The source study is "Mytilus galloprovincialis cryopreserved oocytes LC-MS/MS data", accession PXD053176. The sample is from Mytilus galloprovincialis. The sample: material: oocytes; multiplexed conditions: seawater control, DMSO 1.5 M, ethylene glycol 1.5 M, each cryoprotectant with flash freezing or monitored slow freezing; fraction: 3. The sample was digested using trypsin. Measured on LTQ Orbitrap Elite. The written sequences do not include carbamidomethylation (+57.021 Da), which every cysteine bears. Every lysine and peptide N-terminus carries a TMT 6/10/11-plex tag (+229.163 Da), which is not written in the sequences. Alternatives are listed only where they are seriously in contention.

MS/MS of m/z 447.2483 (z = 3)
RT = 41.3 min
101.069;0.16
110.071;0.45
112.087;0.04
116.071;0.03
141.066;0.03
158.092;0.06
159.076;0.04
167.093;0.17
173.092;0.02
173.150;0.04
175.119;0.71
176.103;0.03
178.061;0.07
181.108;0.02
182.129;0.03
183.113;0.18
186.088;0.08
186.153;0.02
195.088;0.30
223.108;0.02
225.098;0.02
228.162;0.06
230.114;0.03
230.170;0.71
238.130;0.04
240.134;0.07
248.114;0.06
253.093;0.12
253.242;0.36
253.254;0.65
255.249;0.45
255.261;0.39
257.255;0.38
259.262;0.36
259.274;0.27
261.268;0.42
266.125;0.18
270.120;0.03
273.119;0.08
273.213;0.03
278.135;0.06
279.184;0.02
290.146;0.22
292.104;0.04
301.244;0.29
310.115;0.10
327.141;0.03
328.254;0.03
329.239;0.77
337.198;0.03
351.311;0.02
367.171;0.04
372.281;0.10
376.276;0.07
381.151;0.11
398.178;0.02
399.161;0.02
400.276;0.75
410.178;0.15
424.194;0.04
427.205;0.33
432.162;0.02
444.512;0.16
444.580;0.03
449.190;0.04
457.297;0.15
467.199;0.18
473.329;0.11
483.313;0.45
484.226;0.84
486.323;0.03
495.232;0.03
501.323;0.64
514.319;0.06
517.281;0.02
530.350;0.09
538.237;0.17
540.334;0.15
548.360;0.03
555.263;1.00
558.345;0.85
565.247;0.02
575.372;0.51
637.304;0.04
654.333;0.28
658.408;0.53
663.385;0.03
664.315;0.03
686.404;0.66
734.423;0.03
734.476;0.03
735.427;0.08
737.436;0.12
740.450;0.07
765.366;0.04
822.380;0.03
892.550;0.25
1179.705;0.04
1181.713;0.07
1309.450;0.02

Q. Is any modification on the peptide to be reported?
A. Negative.

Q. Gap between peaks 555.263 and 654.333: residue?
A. The spacing of 99.070 matches valine (V), whose residue mass is 99.068.

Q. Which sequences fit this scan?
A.
* VATGQVAGHDR 0.99

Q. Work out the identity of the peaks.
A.
175.119 → y(1)+
290.146 → y(2)+
427.205 → y(3)+
484.226 → y(4)+
555.263 → y(5)+
278.135 → y(5)++
654.333 → y(6)+
329.239 → b(1)+
400.276 → b(2)+
501.323 → b(3)+
558.345 → b(4)+
686.404 → b(5)+
158.092 → y(1)-NH3+
273.119 → y(2)-NH3+
410.178 → y(3)-NH3+
467.199 → y(4)-NH3+
538.237 → y(5)-NH3+
637.304 → y(6)-NH3+
765.366 → y(7)-NH3+
822.380 → y(8)-NH3+
483.313 → b(3)-H2O+
540.334 → b(4)-H2O+
517.281 → b(9)-NH3++
301.244 → a(1)+
372.281 → a(2)+
473.329 → a(3)+
530.350 → a(4)+
658.408 → a(5)+
141.066 → TG-H2O internal
159.076 → TG internal
167.093 → GH-CO internal
173.092 → AT internal
186.088 → GQ internal
195.088 → GH internal
225.098 → HD-CO internal
230.114 → ATG internal
253.093 → HD internal
266.125 → AGH internal
310.115 → GHD internal
381.151 → AGHD internal
110.071 → imm H
112.087 → imm R-NH3
230.170 → whole tag

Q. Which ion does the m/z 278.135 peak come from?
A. m/z 278.135 = y(5)++; the last 5 residues (AGHDR), charge 2+.

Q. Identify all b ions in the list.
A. b1, b2, b3, b4 and b5.